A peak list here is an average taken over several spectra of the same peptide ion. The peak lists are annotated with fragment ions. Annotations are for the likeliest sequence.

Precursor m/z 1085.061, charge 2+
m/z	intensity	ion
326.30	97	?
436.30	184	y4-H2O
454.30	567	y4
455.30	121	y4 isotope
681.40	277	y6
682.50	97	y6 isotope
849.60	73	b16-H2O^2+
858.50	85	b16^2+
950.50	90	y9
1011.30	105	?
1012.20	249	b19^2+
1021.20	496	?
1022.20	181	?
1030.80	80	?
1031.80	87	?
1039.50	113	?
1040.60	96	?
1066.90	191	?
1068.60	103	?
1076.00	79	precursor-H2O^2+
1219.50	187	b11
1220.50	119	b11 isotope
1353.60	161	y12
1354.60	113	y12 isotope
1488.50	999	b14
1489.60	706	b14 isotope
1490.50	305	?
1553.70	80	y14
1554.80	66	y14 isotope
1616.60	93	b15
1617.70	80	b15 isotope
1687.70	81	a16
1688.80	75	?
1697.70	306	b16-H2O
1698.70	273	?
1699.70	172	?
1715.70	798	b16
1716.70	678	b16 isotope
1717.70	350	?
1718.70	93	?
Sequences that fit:
#1 AC(cam)ALSIAESC(cam)RPGDKVPPIK - 0.90
Elemental formula: C92H157N27O29S2
Calculated monoisotopic mass: 2168.1082 Da
Explained intensity: 69%
Species: Rattus norvegicus

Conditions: Origin (species): Rattus norvegicus. Spectra were acquired by CID fragmentation. Fragment tolerance: 0.5 m/z.